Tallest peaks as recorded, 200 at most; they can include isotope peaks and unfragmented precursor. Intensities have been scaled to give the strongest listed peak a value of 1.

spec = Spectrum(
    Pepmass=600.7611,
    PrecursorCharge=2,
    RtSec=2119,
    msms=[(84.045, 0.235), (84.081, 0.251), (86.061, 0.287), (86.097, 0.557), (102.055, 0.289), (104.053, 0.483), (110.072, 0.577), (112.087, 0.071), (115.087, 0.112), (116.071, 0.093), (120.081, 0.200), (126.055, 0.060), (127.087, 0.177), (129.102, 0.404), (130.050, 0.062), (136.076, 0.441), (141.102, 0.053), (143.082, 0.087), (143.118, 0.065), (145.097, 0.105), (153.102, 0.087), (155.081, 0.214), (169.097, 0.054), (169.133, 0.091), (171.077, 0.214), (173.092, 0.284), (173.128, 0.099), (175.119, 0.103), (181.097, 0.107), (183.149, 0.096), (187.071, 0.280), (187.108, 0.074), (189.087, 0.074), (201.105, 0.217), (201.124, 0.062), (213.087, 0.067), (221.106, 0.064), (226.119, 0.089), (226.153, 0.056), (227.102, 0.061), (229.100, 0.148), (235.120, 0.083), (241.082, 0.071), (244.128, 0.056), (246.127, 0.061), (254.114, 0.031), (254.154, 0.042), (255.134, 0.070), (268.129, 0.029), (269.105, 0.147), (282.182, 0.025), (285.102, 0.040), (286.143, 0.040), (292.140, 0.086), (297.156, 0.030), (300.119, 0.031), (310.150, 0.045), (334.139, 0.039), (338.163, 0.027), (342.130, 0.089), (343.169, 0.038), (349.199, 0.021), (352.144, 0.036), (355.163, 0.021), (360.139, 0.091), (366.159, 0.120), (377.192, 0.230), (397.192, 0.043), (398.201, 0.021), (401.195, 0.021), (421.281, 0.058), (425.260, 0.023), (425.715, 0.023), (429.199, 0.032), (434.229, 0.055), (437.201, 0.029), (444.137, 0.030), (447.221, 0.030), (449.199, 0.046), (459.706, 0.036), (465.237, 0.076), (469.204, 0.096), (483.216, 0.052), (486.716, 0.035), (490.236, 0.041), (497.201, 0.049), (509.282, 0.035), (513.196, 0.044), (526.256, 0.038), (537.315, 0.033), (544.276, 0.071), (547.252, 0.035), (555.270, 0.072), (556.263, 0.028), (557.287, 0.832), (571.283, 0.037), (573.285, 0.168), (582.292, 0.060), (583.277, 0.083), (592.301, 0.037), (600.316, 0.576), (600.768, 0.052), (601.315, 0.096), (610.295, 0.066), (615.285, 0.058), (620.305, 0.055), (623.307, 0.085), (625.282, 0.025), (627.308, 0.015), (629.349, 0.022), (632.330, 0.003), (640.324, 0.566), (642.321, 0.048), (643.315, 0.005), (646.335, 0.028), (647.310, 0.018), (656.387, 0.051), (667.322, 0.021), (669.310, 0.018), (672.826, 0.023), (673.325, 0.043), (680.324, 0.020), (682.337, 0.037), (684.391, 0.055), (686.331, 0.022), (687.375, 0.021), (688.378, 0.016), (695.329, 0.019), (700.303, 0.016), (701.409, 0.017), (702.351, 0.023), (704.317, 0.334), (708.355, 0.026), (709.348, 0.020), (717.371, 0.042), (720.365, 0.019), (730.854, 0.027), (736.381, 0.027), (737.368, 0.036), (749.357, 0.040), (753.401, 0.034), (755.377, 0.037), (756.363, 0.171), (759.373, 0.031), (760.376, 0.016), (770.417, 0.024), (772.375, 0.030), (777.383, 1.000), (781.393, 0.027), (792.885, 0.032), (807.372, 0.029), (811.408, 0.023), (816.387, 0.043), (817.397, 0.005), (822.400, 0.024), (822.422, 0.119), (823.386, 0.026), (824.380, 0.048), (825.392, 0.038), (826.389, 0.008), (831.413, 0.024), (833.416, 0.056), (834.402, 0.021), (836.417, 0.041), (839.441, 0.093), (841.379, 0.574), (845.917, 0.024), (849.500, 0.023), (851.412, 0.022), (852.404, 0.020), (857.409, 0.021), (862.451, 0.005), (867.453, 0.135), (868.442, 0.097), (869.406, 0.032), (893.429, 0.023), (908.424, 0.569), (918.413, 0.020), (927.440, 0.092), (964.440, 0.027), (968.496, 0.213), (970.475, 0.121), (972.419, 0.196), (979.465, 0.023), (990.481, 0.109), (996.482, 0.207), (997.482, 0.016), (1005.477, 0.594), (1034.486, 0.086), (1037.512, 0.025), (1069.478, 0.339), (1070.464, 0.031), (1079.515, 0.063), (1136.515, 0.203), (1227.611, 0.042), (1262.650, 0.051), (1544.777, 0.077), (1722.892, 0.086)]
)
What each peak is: 173.092 [y2]; 557.287 [y5]; 704.317 [y6]; 841.379 [y7]; 972.419 [y8]; 486.716 [y8++]; 1069.478 [y9]; 229.100 [b2]; 360.139 [b3]; 497.201 [b4]; 449.199 [b7++]; 155.081 [y2-H2O]; 640.324 [y6-CH4SO]; 777.383 [y7-CH4SO]; 908.424 [y8-CH4SO]; 1005.477 [y9-CH4SO]; 342.130 [b3-H2O]; 201.105 [a2]; 469.204 [a4]; 366.159 [internal PMH]; 401.195 [internal M(ox)PR]; 513.196 [internal PMHM(ox)]; 104.053 [immonium M]; 110.072 [immonium H]; 112.087 [immonium R-NH3]
Hits:
* MPMHM(ox)PRMPG (more likely than not)
* MPMHMPRM(ox)PG (less likely)
The site of the modification is ambiguous.

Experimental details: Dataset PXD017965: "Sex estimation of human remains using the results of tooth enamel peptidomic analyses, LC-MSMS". Origin (species): Homo sapiens. Conditions of this sample: material: tooth enamel (archaeological remains). Digestion enzyme: none used. The mass spectrometer used for acquisition was Q Exactive.